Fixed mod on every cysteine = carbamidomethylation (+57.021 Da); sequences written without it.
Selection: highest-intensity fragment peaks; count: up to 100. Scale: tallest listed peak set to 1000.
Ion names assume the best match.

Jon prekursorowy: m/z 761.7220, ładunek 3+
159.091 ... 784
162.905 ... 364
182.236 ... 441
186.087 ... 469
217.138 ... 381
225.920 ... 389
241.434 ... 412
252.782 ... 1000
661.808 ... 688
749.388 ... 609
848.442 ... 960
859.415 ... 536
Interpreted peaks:
749.388: y7
848.442: y8 +V
859.415: b8
Top candidate: LIGQQGDFFANMIVDAVM[Oxidation]AVK
Probability correct: 60%
Measured neutral mass: 2282.144 Da

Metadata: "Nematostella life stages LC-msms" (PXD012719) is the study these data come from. The sample material stems from Nematostella vectensis. Enzymatic digestion was performed using trypsin. Mass spectrometer: Q Exactive. These are deconvoluted peaks, so an ion of higher charge, the precursor included, can appear at its 1+ m/z.